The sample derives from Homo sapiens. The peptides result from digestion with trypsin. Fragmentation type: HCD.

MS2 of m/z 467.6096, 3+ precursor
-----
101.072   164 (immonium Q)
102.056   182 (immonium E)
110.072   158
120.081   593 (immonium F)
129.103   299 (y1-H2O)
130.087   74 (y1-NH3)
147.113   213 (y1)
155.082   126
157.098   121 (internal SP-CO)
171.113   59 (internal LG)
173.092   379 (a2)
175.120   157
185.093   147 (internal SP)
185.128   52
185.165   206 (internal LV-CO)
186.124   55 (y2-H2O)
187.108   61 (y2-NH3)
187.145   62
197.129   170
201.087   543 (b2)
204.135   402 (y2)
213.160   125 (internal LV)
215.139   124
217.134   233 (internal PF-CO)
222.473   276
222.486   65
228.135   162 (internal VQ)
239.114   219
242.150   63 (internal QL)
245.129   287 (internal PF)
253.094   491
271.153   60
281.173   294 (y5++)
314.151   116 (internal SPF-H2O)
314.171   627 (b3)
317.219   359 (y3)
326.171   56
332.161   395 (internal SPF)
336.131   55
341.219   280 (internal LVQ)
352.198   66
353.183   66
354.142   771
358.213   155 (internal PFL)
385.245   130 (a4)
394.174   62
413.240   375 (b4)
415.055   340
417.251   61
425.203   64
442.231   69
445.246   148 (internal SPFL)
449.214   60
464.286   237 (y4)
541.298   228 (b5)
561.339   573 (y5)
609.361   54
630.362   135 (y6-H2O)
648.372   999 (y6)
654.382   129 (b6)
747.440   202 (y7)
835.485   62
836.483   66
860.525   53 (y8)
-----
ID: AELVQLVSPFLGK [99%]
Modified residues: none
Calculated mass: 1399.8075 Da
Precursor error: -0.4 ppm
Backbone bonds with an ion: 11 of 12
Neutral mass: 1399.807 Da
Residues whose order the peaks leave open: A1-E2